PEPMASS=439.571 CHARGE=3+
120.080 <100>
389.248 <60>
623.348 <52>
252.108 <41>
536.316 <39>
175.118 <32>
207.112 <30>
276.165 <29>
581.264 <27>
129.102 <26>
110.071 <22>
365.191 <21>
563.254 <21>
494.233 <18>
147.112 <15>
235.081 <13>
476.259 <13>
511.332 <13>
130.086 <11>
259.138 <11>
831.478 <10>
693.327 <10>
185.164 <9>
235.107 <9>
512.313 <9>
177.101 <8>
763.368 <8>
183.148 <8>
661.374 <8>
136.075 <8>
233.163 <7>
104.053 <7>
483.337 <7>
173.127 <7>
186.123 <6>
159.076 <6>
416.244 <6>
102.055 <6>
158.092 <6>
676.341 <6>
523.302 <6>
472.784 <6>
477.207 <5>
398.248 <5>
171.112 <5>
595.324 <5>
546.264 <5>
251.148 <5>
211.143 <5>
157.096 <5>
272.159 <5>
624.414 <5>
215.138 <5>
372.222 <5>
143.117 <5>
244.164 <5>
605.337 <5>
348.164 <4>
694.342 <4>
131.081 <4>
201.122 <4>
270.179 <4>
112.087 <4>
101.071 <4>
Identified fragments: y1+ +R (175.118); y2+ +T (276.165); y3+ +L (389.248); y4+ +F (536.316); y5+ +S (623.348); b2+ +NH (252.108); b3+ +L (365.191); b4+ +E (494.233); b5+ +S (581.264); b6+ +L (694.342); y1-NH3+ (158.092); y2-NH3+ (259.138); y3-NH3+ (372.222); y3-H2O++ (186.123); y5-H2O+ (605.337); b2-NH3+ (235.081); b3-NH3+ (348.164); b4-NH3+ (477.207); b5-H2O+ (563.254); b6-H2O+ (676.341); b7-H2O+ (763.368); int(SL-CO) (173.127); int(SL) (201.122); int(SF-CO) (207.112); int(LT) (215.138); int(SF) (235.107); int(HL) (251.148); Imm-E (102.055); Imm-H (110.071); Imm-R-NH3 (112.087); Imm-F (120.080)
Proposed sequence: NHLESLSFLTR
Reliability: 0.99
Theoretical neutral mass: 1315.6884 Da; Matched intensity: 71%; Backbone bonds with an ion: 9 of 10; From protein: C3/C5 convertase (LOC115594248, A0A671VIF6); Protein positions: 620-630; Protein's organism: Sparus aurata

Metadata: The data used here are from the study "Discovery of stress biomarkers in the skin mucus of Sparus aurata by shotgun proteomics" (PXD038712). Sample origin: Sparus aurata. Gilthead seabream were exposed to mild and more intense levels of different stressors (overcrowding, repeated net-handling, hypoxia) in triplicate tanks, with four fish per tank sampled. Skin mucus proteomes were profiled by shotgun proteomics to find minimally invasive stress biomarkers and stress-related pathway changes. Recorded for this sample: material: skin mucus; treatment: hypoxia. Enzyme used for proteolysis: trypsin. Instrument of acquisition: Q Exactive.